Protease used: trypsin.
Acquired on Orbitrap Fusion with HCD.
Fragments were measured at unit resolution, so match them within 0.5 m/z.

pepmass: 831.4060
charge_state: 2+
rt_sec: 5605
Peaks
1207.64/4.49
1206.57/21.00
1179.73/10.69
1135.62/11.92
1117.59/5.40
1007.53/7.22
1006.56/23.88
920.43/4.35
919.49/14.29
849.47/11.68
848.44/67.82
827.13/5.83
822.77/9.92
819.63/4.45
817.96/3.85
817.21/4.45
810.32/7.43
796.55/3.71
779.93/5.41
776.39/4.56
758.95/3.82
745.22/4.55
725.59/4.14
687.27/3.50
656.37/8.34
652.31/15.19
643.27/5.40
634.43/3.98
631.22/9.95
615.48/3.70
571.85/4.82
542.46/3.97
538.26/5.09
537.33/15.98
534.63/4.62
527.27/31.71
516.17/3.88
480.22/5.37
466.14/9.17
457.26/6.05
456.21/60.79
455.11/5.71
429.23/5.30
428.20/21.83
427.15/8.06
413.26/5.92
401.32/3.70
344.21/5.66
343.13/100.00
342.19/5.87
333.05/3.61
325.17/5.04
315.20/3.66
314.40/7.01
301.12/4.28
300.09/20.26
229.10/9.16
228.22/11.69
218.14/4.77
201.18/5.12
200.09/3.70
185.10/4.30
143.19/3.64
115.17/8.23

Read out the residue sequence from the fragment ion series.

From precursor m/z 831.4060 and charge 2+, the neutral mass comes to 1660.797 Da.

y ions in order from the C-terminus, measured from water plus a proton (19.018):
y2 218.14: +199.12 = a gap that fits A + K/Q (order open)
y4 480.22: +262.08 = a gap that fits D + F, or D + M(+15.99), or M + M, or V + Y (order open)
y5 537.33: +57.11 = G
y6 652.31: +114.98 = D
y8 848.44: +196.13 = a gap that fits P + V (order open)
y9 919.49: +71.05 = A
y10 1006.56: +87.07 = S
y11 1135.62: +129.06 = E
y12 1206.57: +70.95 = A
Interval from the last y ion to the full peptide (MH+): 455.23 = an open gap

Reading from the N-terminal end, the b series starts at a proton (1.007):
b(n) 115.17: +114.16 = maybe N, or G + G
b(n) 228.22: +113.05 = L/I
b(n) 343.13: +114.91 = D
b(n) 456.21: +113.08 = L/I
b(n) 527.27: +71.06 = A
b(n) 656.37: +129.10 = E

Together the steps give [114.16]LDLAESA[196.13]DG[262.08][199.12], with each open stretch written as its mass. Leu and Ile weigh the same, so both are written L.

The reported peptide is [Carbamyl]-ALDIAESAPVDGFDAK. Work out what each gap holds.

Gap 114.16 -> [Carbamyl]-A (114.043)
Gap 196.13 -> PV (196.121)
Gap 262.08 -> FD (262.095)
Gap 199.12 -> AK (199.132)
Whole peptide: calculated 1660.794 Da, measured 1660.797.

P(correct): 90%
Annotated peaks: 343.13: b3 | 848.44: y8 | 456.21: b4 | 527.27: b5 | 1006.56: y10 | 428.20: a4 | 1206.57: y12 | 537.33: y5 | 652.31: y6 | 919.49: y9 | 1135.62: y11 | 228.22: b2 | 849.47: y8 M+1 | 822.77: precursor-H2O++ | 656.37: b6 | 115.17: b1 | 1007.53: y10 M+1 | 457.26: b4 M+1 | 1117.59: y11-H2O | 480.22: y4 | 201.18: y2-NH3 | 538.26: y5 M+1 | 325.17: b3-H2O | 218.14: y2 | 1207.64: y12 M+1 | 920.43: y9 M+1 | 796.55: b8-H2O